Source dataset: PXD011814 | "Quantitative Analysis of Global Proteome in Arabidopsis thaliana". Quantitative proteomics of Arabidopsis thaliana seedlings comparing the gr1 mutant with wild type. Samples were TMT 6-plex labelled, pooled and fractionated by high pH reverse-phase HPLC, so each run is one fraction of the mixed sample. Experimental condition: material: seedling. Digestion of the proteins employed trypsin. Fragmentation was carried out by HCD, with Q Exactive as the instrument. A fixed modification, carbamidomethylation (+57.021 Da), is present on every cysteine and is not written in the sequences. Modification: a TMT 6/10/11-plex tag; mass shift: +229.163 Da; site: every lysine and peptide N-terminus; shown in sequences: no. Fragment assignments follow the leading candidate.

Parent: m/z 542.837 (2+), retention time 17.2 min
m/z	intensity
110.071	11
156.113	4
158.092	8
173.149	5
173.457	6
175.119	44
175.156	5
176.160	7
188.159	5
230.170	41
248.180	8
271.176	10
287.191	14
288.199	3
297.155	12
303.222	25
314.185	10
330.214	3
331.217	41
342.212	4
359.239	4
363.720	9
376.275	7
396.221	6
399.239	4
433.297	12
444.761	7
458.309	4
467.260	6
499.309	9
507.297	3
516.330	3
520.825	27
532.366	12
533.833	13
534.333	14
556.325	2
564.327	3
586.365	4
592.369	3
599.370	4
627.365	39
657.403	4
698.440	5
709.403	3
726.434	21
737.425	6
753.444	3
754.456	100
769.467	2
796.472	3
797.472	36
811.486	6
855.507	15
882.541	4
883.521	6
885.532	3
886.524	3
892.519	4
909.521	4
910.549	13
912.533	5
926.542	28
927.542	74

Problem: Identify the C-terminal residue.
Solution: R (arginine).

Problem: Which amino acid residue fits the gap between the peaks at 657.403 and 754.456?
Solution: The spacing comes out at 97.053. That corresponds to proline (P), residue mass 97.053.

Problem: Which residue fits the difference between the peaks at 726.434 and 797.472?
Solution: The gap is 71.038, which matches alanine (A), residue mass 71.037.

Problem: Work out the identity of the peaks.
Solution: 175.119: y1, 288.199: y2, 359.239: y3, 458.309: y4, 586.365: y5, 657.403: y6, 754.456: y7, 331.217: b1, 499.309: b3, 627.365: b4, 726.434: b5, 797.472: b6, 910.549: b7, 158.092: y1-NH3, 271.176: y2-NH3, 342.212: y3-NH3, 737.425: y7-NH3, 709.403: b5-NH3, 303.222: a1, 599.370: a4, 698.440: a5, 533.833: parent-H2O++, 297.155: internal PAQ, 396.221: internal PAQV, 467.260: internal PAQVA, 230.170: tag ion, 534.333: parent-H2O++ iso1

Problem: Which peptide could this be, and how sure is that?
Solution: {"TPAQVALR": "secure"}